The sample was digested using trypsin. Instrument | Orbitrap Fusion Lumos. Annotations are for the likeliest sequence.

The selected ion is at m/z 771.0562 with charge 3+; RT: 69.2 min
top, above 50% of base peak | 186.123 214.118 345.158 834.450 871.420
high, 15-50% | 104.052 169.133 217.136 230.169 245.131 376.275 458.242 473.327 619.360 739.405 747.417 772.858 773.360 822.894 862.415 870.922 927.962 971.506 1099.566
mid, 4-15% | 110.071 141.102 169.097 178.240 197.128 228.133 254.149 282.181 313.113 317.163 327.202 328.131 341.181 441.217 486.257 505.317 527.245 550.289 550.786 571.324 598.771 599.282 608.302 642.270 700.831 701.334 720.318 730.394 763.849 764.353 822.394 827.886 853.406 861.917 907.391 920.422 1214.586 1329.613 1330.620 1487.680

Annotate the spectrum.
376.275 y1 +K(+229.16)
505.317 y2 +E
619.360 y3 +N
747.417 y4 +Q
834.450 y5 +S
971.506 y6 +H
486.257 y6 2+
1099.566 y8 +GA
550.289 y8 2+
1214.586 y9 +D
1329.613 y10 +D
700.831 y11 2+ +A
1487.680 y12 +S
772.858 y13 2+ +G
822.394 y14 2+ +V
870.922 y15 2+ +P
214.118 b2 +NV
345.158 b3 +M
458.242 b4 +L
571.324 b5 +L
730.394 y4-NH3
599.282 y9-NH3 2+
763.849 y13-H2O 2+
861.917 y15-H2O 2+
328.131 b3-NH3
441.217 b4-NH3
186.123 a2
317.163 a3
169.133 int(PV-CO)
197.128 int(PV)
217.136 int(ML-CO)
245.131 int(ML)
254.149 int(PVG)
341.181 int(PVGS)
527.245 int(PVGSAD)
104.052 immonium M
110.071 immonium H
230.169 cleaved tag
550.786 y8 2+ M+1
701.334 y11 2+ M+1
822.894 y14 2+ M+1
1330.620 y10 M+1

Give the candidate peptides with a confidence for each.
NVMLLPVGSADDGAHSQNEK(+229.16)
Confidence in the match: high

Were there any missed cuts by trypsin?
No.

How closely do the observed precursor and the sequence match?
Since the calculated m/z is 771.0565, the error works out to -0.4 ppm.

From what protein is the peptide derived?
Cytosolic non-specific dipeptidase (CNDP2, A0ABI7X4T6), residues 431 to 450.

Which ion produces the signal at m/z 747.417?
That peak, m/z 747.417, is y4: the last 4 residues (QNEK), charge 1+.